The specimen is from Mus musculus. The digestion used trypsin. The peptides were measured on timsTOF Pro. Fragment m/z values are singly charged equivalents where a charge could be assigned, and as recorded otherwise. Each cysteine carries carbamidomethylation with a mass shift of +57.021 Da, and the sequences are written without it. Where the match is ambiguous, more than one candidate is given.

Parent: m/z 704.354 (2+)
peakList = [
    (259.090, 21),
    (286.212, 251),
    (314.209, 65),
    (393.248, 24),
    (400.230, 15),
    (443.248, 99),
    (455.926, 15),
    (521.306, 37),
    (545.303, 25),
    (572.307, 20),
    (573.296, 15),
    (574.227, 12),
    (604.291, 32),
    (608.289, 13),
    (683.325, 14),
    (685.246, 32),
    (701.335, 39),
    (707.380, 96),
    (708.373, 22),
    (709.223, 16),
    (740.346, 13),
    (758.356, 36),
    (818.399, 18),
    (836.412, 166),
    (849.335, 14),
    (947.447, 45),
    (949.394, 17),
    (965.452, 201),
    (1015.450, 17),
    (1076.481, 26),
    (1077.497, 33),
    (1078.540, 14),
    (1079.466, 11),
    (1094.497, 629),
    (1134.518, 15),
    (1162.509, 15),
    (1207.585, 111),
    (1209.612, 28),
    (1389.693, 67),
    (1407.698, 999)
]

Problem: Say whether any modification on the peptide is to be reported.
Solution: Yes, as follows: lactylation on K1.

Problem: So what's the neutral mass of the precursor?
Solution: 1406.693 Da = 2 × (m/z − 1.00728).

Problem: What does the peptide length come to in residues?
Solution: Residue count: 11.

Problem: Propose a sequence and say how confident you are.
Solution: K[+72.0211]LEEEGEQFVK
Est. probability: 90%

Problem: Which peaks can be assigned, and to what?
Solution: 393.248 [y3] | 521.306 [y4] | 707.380 [y6] | 836.412 [y7] | 965.452 [y8] | 1094.497 [y9] | 1207.585 [y10] | 604.291 [y10^2] | 314.209 [b2] | 443.248 [b3] | 701.335 [b5] | 758.356 [b6] | 1015.450 [b8] | 1162.509 [b9] | 818.399 [y7-H2O] | 947.447 [y8-H2O] | 1076.481 [y9-H2O] | 683.325 [b5-H2O] | 740.346 [b6-H2O] | 286.212 [a2] | 1407.698 [parent] | 259.090 [internal EE]